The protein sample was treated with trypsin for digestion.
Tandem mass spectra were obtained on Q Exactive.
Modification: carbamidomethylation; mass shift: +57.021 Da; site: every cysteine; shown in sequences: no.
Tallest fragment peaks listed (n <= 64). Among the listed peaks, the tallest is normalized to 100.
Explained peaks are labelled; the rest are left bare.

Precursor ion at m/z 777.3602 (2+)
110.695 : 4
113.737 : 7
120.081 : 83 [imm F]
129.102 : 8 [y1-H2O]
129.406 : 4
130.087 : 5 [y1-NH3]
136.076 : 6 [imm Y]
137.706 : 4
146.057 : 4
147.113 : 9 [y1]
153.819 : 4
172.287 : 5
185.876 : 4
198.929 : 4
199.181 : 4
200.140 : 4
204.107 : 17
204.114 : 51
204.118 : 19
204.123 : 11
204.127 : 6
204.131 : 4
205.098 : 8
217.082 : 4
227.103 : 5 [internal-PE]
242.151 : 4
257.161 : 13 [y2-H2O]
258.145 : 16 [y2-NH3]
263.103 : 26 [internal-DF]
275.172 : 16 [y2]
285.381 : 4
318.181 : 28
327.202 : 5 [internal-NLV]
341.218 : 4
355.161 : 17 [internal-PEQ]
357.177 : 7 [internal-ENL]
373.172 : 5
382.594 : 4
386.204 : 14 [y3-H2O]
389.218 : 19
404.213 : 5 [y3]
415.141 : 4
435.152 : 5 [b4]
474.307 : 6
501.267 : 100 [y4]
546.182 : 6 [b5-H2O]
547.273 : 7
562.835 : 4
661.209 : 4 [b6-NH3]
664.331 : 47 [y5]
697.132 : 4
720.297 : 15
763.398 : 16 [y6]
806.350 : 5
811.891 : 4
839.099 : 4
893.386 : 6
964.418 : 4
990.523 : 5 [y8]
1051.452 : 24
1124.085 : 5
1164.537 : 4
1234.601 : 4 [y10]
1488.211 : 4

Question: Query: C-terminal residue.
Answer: It is lysine (K).

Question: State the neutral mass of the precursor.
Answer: Take the m/z, subtract 1.00728, multiply what remains by 2, and you get 1552.706 Da.

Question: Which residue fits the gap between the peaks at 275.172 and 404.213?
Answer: The match is glutamate (E): gap 129.041, residue mass 129.043.

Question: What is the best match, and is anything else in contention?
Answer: {"GDFDENLVYPEQK": 0.99}

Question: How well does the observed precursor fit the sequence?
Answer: The mass error is +0.8 ppm, as the calculated m/z is 777.3596.

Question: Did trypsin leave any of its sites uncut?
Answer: Missed cleavages: none.

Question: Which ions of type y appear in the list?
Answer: y1, y2, y3, y4, y5, y6, y8 and y10.